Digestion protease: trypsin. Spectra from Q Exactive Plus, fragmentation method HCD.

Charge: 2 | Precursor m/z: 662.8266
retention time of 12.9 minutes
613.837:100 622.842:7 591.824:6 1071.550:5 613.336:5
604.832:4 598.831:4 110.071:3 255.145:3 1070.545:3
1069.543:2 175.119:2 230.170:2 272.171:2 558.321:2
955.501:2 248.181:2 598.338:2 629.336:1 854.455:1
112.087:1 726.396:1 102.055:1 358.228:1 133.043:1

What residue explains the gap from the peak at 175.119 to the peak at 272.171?
The residue matching the gap of 97.052 is proline (P), residue mass 97.053.

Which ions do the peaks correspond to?
175.119 -> y1 +R, 272.171 -> y2 +P, 629.336 -> y5 +QQT, 558.321 -> y7++ +K[TMT6plex]E, 255.145 -> y2-NH3, 598.338 -> b3-H3PO4, 726.396 -> b4-H3PO4, 854.455 -> b5-H3PO4, 955.501 -> b6-H3PO4, 613.837 -> parent-H3PO4++, 102.055 -> imm(E), 112.087 -> imm(R-NH3), 230.170 -> cleaved tag

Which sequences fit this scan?
[Acetyl]-S[Phospho]K[TMT6plex]EQQTPR (confidence 0.99)

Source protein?
Heterogeneous nuclear ribonucleoprotein A1a isoform X1 (hnrnpa1a, A0A8M9QHJ0), residues 25 to 32.